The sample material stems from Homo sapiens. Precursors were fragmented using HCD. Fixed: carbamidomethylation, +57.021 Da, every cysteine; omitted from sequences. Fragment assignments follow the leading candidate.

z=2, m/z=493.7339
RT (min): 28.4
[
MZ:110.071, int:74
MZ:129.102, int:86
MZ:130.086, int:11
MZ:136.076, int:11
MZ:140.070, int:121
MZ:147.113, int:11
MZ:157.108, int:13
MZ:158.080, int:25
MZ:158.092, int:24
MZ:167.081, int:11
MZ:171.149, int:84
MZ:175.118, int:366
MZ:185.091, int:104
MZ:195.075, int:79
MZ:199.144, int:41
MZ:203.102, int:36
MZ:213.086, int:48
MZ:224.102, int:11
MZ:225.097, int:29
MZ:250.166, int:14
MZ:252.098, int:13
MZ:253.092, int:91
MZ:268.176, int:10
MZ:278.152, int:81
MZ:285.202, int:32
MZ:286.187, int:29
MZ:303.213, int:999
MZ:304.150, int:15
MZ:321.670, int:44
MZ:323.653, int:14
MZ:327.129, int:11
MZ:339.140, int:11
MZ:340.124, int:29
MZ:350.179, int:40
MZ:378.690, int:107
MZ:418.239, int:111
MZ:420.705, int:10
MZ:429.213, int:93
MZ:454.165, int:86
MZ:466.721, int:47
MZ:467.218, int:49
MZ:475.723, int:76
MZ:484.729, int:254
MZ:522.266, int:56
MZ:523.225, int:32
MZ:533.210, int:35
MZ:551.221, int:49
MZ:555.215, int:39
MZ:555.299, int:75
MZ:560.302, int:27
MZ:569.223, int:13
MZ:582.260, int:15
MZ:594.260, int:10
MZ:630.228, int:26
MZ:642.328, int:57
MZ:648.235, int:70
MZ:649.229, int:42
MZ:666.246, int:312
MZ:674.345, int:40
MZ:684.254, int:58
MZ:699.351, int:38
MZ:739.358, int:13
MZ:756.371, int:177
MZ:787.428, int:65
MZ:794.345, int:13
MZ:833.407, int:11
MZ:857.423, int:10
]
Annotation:
110.071 H immonium
157.108 y1-18
158.092 y1-17
175.118 y1
203.102 a2
213.086 b2-18
225.097 internal SH
253.092 internal HD
278.152 y4^2+
285.202 y2-18
286.187 y2-17
303.213 y2
321.670 y5^2+
327.129 b4-18
339.140 internal GGSH
340.124 internal SHD
350.179 y6^2+
378.690 y7^2+
418.239 y3
429.213 y8^2+
484.729 precursor-18^2+
551.221 b6-18
555.299 y4
642.328 y5
666.246 b7-18
684.254 b7
699.351 y6
756.371 y7
794.345 b8-18
857.423 y8
Sequence: ETGGSHDKR
Probability: 99%
Mods: none
Molecular formula: C38H63N15O16
Calculated mass: 985.4577 Da
Intensity explained: 70%
Bond coverage: 8 of 8
Observed mass: 985.453 Da